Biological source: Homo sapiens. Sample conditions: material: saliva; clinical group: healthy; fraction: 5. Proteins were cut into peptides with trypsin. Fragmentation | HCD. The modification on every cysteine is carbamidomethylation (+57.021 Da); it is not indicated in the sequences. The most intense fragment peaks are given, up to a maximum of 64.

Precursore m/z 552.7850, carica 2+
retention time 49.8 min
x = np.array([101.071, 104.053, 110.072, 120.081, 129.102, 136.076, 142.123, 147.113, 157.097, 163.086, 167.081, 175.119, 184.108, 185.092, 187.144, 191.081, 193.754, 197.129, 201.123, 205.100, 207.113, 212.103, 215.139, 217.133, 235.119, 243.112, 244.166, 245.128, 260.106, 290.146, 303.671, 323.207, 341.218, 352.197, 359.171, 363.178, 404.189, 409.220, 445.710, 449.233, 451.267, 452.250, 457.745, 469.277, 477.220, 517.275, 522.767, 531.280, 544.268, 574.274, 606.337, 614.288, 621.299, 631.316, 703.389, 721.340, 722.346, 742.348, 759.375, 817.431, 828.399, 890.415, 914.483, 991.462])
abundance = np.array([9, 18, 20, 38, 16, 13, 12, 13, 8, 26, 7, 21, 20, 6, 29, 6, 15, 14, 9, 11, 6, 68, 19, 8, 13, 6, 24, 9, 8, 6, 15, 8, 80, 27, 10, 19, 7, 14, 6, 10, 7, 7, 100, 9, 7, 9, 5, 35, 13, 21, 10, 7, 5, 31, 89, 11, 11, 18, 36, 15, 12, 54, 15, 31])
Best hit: (carb)-FPNPHQPPK
Chance of being right: 0.99
Chemical formula: C51H73N15O13 | Theoretical neutral mass: 1103.5512 Da | Bond coverage: 8 of 8 | Protein's organism: Homo sapiens | Order not fixed by the main ion series: none
Ions assigned:
y1	147.113
y2	244.166
y3	341.218
y4	469.277
y5	606.337
y5^2	303.671
y6	703.389
y6^2	352.197
y7	817.431
y7^2	409.220
y8	914.483
y8^2	457.745
b1	191.081
y1-H2O	129.102
y3-H2O	323.207
y4-H2O	451.267
y4-NH3	452.250
y8-NH3^2	449.233
a1	163.086
parent-NH3^2	544.268
int. PN-CO	184.108
int. PN	212.103
int. PH	235.119
int. PHQ	363.178
int. NPHQ	477.220
int. PNPHQ	574.274
imm. Q	101.071
imm. H	110.072
imm. F	120.081